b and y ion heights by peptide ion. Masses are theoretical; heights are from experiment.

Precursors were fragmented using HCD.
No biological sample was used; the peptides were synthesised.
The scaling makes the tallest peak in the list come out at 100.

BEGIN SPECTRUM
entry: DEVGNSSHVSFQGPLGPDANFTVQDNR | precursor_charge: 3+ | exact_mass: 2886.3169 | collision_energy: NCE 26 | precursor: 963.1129
m/z|rel_int %|Ion
1611.740|20|b16
1600.771|8|y15
1554.718|29|b15
1543.750|8|y14
1344.582|42|b13
1333.613|85|y12
1287.560|47|b12
1276.592|100|y11
1272.597|22|y24(2+)
1064.512|25|y9
1012.433|10|b10
993.475|44|y8
925.401|23|b9
879.432|34|y7
826.333|7|b8
806.374|10|b16(2+)
800.889|47|y15(2+)
777.863|8|b15(2+)
772.379|47|y14(2+)
732.363|58|y6
721.321|8|b14(2+)
672.794|10|b13(2+)
667.310|47|y12(2+)
638.799|74|y11(2+)
631.316|23|y5
532.247|37|y4
404.189|10|y3
289.162|27|y2
245.077|21|b2
175.119|6|y1
END SPECTRUM

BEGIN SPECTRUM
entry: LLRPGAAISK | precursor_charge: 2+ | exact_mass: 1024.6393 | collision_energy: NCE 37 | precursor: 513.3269
m/z|rel_int %|Ion
912.562|2|y9
879.541|13|b9
799.478|4|y8
792.509|35|b8
679.425|100|b7
643.377|9|y7
608.388|20|b6
537.351|2|b5
456.785|2|y9(2+)
440.274|2|b9(2+)
418.266|1|y4
400.243|1|y8(2+)
396.758|1|b8(2+)
383.277|19|b3
347.229|5|y3
340.216|8|b7(2+)
304.698|4|b6(2+)
234.145|61|y2
227.175|3|b2
147.113|32|y1
END SPECTRUM

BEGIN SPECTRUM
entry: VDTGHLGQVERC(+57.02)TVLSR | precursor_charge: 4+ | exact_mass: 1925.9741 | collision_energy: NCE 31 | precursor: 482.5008
m/z|rel_int %|Ion
806.423|17|y14(2+)
777.912|7|y13(2+)
709.383|77|y12(2+)
652.841|96|y11(2+)
624.330|6|y10(2+)
609.976|100|y16(3+)
571.634|34|y15(3+)
560.301|6|y9(2+)
537.951|24|y14(3+)
518.944|40|y13(3+)
510.766|3|y8(2+)
446.245|3|y7(2+)
375.235|8|y3
215.103|12|b2
175.119|10|y1
END SPECTRUM

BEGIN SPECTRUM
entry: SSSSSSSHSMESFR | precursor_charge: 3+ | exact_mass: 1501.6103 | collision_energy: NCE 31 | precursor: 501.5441
m/z|rel_int %|Ion
1154.490|2|y10
1067.458|3|y9
980.425|5|y8
893.393|8|y7
756.334|23|y6
708.296|16|y13(2+)
669.302|12|y5
664.780|100|y12(2+)
621.264|53|y11(2+)
577.748|37|y10(2+)
538.262|10|y4
534.232|16|y9(2+)
490.716|11|y8(2+)
447.200|14|y7(2+)
409.219|10|y3
322.187|2|y2
262.103|1|b3
175.119|11|y1
175.071|36|b2
END SPECTRUM

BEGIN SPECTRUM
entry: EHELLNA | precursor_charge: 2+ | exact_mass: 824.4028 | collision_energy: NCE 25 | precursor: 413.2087
m/z|rel_int %|Ion
736.362|18|b6
622.320|53|b5
509.235|100|b4
396.151|34|b3
368.685|2|b6(2+)
317.182|1|y3
311.663|3|b5(2+)
267.109|16|b2
255.121|1|b4(2+)
204.098|25|y2
END SPECTRUM

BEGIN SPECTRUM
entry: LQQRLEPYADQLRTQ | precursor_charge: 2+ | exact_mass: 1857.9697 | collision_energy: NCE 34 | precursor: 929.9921
m/z|rel_int %|Ion
1455.759|6|b12
1342.675|9|b11
1333.675|25|y11
1220.591|21|y10
1214.616|100|b10
1099.589|11|b9
1091.548|88|y9
1028.552|9|b8
994.495|3|y8
856.958|13|b14(2+)
831.432|6|y7
809.421|7|y13(2+)
806.434|28|b13(2+)
768.436|68|b6
760.395|7|y6
745.392|6|y12(2+)
728.383|2|b12(2+)
671.841|7|b11(2+)
645.368|100|y5
639.394|4|b5
607.812|6|b10(2+)
550.298|5|b9(2+)
526.310|21|b4
517.309|11|y4
433.248|3|b7(2+)
404.225|4|y3
370.208|4|b3
248.124|12|y2
242.150|18|b2
147.076|10|y1
END SPECTRUM

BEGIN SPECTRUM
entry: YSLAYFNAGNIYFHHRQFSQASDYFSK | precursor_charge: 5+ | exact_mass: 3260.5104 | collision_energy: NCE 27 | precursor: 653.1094
m/z|rel_int %|Ion
1024.474|10|y16(2+)
961.109|5|b24(3+)
943.105|4|y23(3+)
942.942|6|y15(2+)
930.436|4|b8
888.751|7|y22(3+)
869.408|10|y14(2+)
859.398|12|b7
839.728|40|y21(3+)
817.373|3|y7
801.714|53|y20(3+)
778.035|100|y19(3+)
773.036|5|b19(3+)
759.027|32|y18(3+)
721.013|20|y17(3+)
683.318|23|y16(3+)
659.304|6|y5
628.964|5|y15(3+)
598.287|32|b5
579.941|3|y14(3+)
544.277|16|y4
435.224|43|b4
381.213|8|y3
364.187|11|b3
251.103|21|b2
234.145|14|y2
147.113|11|y1
END SPECTRUM

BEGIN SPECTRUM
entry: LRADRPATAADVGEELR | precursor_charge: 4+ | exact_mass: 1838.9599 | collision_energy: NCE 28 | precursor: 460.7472
m/z|rel_int %|Ion
817.405|1|y7
776.889|1|b15(2+)
712.368|2|b14(2+)
702.378|1|y6
647.847|8|b13(2+)
619.336|8|b12(2+)
612.358|1|b5
603.310|27|y5
569.802|100|b11(2+)
546.288|8|y4
524.266|1|y15(3+)
512.288|9|b10(2+)
476.770|5|b9(2+)
456.257|1|b4
441.251|1|b8(2+)
417.246|12|y3
413.226|1|b12(3+)
380.204|1|b11(3+)
351.693|1|y6(2+)
318.182|1|b9(3+)
306.682|1|b5(2+)
302.158|2|y5(2+)
288.203|6|y2
273.648|1|y4(2+)
175.119|4|y1
END SPECTRUM

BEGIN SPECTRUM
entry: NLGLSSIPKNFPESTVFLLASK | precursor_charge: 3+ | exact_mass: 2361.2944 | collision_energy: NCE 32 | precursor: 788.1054
m/z|rel_int %|Ion
1677.921|21|y15
1580.868|3|y14
1452.773|19|y13
1338.730|12|y12
1191.662|66|y11
1171.647|6|b11
1094.609|8|y10
1068.091|26|y20(2+)
1039.580|6|y19(2+)
1024.579|4|b10
983.038|18|y18(2+)
965.567|23|y9
939.522|4|y17(2+)
896.006|7|y16(2+)
878.535|8|y8
839.464|82|y15(2+)
790.938|4|y14(2+)
777.487|8|y7
685.388|4|b7
678.419|24|y6
669.869|4|y12(2+)
596.335|14|y11(2+)
586.327|2|b11(2+)
572.304|2|b6
531.350|12|y5
485.272|4|b5
418.266|17|y4
398.240|8|b4
305.182|25|y3
285.156|68|b3
234.145|16|y2
228.134|100|b2
147.113|10|y1
END SPECTRUM

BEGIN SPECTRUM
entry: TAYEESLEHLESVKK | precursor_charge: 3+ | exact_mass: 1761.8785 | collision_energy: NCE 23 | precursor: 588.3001
m/z|rel_int %|Ion
1488.685|1|b13
969.536|1|y8
840.494|1|y7
831.423|7|y14(2+)
795.904|100|y13(2+)
714.372|20|y12(2+)
703.435|1|y6
651.796|1|b11(2+)
649.851|11|y11(2+)
594.241|1|b5
590.351|1|y5
585.330|4|y10(2+)
541.814|1|y9(2+)
485.272|1|y8(2+)
465.198|1|b4
461.308|1|y4
420.751|1|y7(2+)
336.155|3|b3
275.208|1|y2
173.092|20|b2
END SPECTRUM

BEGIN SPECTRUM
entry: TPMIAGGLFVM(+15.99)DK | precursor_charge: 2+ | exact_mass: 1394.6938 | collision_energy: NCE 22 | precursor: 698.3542
m/z|rel_int %|Ion
1197.601|13|y11
1134.569|2|b11
1066.560|23|y10
987.533|5|b10
953.476|100|y9
888.465|6|b9
882.439|66|y8
825.417|16|y7
768.396|3|y6
741.396|8|b8
655.312|14|y5
647.830|30|y12(2+)
628.312|2|b7
599.304|32|y11(2+)
571.291|9|b6
514.269|36|b5
508.244|8|y4
443.232|47|b4
409.175|10|y3
330.148|23|b3
262.140|2|y2
199.108|10|b2
147.113|2|y1
END SPECTRUM

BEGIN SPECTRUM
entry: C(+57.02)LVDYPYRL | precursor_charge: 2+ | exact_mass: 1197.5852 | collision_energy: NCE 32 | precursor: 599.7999
m/z|rel_int %|Ion
1038.562|8|y8
925.478|88|y7
826.409|71|y6
711.382|100|y5
548.319|46|y4
488.217|5|b4
451.266|4|y3
373.190|14|b3
274.122|53|b2
132.102|7|y1
END SPECTRUM

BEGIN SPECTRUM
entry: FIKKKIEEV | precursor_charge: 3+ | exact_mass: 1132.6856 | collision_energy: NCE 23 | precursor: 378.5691
m/z|rel_int %|Ion
745.445|1|y6
645.445|1|b5
617.350|1|y5
517.350|1|b4
508.811|100|b8(2+)
493.816|10|y8(2+)
444.289|12|b7(2+)
437.274|9|y7(2+)
379.768|2|b6(2+)
323.226|1|b5(2+)
261.160|6|b2
247.129|1|y2
118.086|19|y1
END SPECTRUM